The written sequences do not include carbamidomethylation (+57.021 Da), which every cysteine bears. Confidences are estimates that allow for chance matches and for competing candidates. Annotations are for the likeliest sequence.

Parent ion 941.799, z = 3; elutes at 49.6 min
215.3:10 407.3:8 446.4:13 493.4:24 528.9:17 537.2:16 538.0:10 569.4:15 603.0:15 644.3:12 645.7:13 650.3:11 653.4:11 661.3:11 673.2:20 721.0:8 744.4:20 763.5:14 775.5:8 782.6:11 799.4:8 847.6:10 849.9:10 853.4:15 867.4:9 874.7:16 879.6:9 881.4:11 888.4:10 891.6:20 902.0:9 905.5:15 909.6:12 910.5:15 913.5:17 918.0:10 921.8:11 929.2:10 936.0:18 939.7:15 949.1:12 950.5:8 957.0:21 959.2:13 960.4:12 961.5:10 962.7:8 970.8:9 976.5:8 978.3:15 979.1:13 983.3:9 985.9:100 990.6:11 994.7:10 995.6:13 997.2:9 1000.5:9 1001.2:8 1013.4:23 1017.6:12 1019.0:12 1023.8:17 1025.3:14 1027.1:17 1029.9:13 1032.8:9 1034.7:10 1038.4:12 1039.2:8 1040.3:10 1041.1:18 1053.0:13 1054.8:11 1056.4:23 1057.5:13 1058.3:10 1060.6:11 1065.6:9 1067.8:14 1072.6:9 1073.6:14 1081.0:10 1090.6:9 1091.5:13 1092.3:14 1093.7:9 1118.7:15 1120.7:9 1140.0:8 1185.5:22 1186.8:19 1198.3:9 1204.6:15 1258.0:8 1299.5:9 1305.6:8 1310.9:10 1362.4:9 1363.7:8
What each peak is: 446.4 b8++ | 603.0 b11++ | 653.4 b12++ | 661.3 y6+ | 744.4 b7+ | 763.5 b14++ | 799.4 y8-H2O+ | 888.4 y9+ | 936.0 p-H2O+++ | 985.9 y10+ | 1032.8 b20++ | 1091.5 b10+ | 1185.5 y12+ | 1204.6 b11+ | 1305.6 b12+ | 1310.9 b25++
Putative IDs:
#1 HGGDDYVFSLLTGYLEAPAGVKVDDGK	near certain
Modifications: none | Calculated monoisotopic mass: 2822.3763 Da | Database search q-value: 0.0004 | Source protein: Cytochrome c domain-containing protein (cyc-1, Q18853) | Position in protein: 157-183 | Neutral mass: 2822.375 Da

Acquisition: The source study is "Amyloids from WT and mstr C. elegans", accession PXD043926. Organism of origin: Caenorhabditis elegans. Recorded for this sample: strain: N2; genotype: wild type; material: whole worms; time: young adult; extract: amyloid enrichment (water-recovered, NaCl-precipitated insoluble fraction). Protease for the digest: trypsin. MS2 spectra: HCD, acquired on Orbitrap Fusion Lumos. Expect fragment mass errors of up to 0.5 m/z.